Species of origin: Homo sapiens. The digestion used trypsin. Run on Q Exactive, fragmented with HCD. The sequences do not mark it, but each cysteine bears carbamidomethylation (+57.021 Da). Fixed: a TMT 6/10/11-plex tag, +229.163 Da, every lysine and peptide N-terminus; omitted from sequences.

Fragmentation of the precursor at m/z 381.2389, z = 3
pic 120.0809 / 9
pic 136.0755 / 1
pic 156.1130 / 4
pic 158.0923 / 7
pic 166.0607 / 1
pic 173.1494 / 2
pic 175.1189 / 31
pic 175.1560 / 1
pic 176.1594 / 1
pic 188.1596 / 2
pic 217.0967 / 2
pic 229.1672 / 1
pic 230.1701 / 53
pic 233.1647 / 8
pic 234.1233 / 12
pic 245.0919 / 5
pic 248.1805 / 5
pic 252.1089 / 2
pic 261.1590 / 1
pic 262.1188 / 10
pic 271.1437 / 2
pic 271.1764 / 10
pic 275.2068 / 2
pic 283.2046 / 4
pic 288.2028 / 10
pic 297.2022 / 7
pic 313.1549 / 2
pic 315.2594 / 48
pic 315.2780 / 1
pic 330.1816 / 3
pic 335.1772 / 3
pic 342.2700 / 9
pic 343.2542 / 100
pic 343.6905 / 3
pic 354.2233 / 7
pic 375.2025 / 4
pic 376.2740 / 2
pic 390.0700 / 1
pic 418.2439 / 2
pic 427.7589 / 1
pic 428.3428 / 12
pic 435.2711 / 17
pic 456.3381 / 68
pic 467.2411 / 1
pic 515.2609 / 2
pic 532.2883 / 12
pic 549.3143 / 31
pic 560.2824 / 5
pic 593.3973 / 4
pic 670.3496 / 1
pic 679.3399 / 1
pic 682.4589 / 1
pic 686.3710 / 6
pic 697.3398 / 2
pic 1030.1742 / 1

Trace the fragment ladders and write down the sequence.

Converting the precursor at m/z 381.2389 (3+) to neutral mass gives 1140.695 Da.

The y series goes from the C-terminus, and its starting value is water plus a proton (19.018):
y1 175.1189: +156.1011 = R
y2 288.2028: +113.0839 = L/I
y3 435.2711: +147.0683 = F
y4 549.3143: +114.0432 = N
y5 686.3710: +137.0567 = H
Last y -> MH+ (whole peptide): 455.33 = maybe L/I + L/I, after taking off the terminal +229.16

The b ions, taken from the N-terminus, build up from a proton (1.007):
b1 343.2542: +342.2469 = L/I with the terminal +229.16
b2 456.3381: +113.0839 = L/I
b3 593.3973: +137.0592 = H

Matched to IIHNFIR, 1140.697 Da calc. Caveat: nothing in these steps tells L from I.

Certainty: high
Peaks accounted for: 175.1189: y1, 288.2028: y2, 435.2711: y3, 549.3143: y4, 686.3710: y5, 343.6905: y5++, 343.2542: b1, 456.3381: b2, 593.3973: b3, 297.2022: b3++, 354.2233: b4++, 427.7589: b5++, 158.0923: y1-NH3, 271.1764: y2-NH3, 418.2439: y3-NH3, 532.2883: y4-NH3, 335.1772: y5-NH3++, 315.2594: a1, 428.3428: a2, 233.1647: internal-FI-CO, 234.1233: internal-NF-CO, 252.1089: internal-HN, 261.1590: internal-FI, 262.1188: internal-NF, 375.2025: internal-NFI, 120.0809: F immonium, 230.1701: whole tag